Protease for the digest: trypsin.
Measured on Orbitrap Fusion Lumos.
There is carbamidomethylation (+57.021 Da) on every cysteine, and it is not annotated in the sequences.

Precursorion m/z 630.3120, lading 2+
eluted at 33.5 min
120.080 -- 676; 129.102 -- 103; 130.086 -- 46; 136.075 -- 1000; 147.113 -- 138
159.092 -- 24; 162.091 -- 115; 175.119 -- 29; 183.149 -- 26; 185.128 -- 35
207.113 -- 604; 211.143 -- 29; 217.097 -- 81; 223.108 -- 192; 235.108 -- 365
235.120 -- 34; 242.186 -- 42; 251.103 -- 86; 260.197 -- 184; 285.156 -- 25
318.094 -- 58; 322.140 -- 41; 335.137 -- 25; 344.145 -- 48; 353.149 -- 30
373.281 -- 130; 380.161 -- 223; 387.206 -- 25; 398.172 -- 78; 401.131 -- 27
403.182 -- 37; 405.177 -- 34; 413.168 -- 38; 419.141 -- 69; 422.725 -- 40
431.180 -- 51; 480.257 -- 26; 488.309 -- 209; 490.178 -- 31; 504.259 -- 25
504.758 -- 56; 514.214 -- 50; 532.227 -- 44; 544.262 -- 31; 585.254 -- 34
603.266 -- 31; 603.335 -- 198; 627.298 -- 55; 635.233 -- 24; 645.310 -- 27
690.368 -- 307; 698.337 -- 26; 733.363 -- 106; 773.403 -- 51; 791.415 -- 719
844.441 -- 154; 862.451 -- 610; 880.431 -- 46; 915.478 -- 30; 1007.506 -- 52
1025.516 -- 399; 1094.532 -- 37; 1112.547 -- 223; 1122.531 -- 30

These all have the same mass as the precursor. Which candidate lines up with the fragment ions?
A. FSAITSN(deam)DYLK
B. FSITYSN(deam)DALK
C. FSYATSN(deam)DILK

C, that is, FSYATSN(deam)DILK. Matched fragment ions of the b and y series: 5 for A, 5 for B and 12 for C.

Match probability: 0.99
Matched peaks:
  147.113 y1
  260.197 y2
  373.281 y3
  488.309 y4
  603.335 y5
  690.368 y6
  791.415 y7
  862.451 y8
  1025.516 y9
  1112.547 y10
  235.108 b2
  398.172 b3
  129.102 y1-H2O
  130.086 y1-NH3
  242.186 y2-H2O
  773.403 y7-H2O
  387.206 y7-H2O++
  844.441 y8-H2O
  422.725 y8-H2O++
  1007.506 y9-H2O
  504.259 y9-H2O++
  1094.532 y10-H2O
  217.097 b2-H2O
  380.161 b3-H2O
  207.113 a2
  223.108 internal-SY-CO
  251.103 internal-SY
  318.094 internal-SN(deam)D
  322.140 internal-SYA
  344.145 internal-N(deam)DI
  419.141 internal-TSN(deam)D
  431.180 internal-SN(deam)DI
  120.080 immonium F
  136.075 immonium Y